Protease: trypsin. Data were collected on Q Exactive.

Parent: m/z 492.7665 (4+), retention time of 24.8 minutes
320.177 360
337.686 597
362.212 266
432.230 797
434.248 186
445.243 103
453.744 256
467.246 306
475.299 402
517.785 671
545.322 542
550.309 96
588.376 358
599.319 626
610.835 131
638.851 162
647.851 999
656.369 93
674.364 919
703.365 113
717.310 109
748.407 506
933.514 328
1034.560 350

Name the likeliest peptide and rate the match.
1. YRPKEPYTGKC(cam)LLNTK, 99%

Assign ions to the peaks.
y5 = 588.376 | y6 = 748.407 | y8 = 933.514 | y9 = 1034.560 | y9^2+ = 517.785 | y10^2+ = 599.319 | y11^2+ = 647.851 | y11^3+ = 432.230 | b2 = 320.177 | b4 = 545.322 | b5 = 674.364 | b5^2+ = 337.686 | b10^2+ = 610.835 | y11-H2O^2+ = 638.851 | y12-H2O^2+ = 703.365

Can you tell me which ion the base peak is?
m/z 647.851 is labelled y11^2+, which refers to the last 11 residues (PYTGKCLLNTK), charge 2+.

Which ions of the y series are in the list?
y5, y6, y8, y9, y10 and y11.

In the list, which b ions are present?
b2, b4, b5 and b10.

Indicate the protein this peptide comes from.
Ferredoxin--NADP reductase, leaf isozyme 2, chloroplastic (LFNR2, Q8W493), residues 87 to 102 (shared; other genes: 1).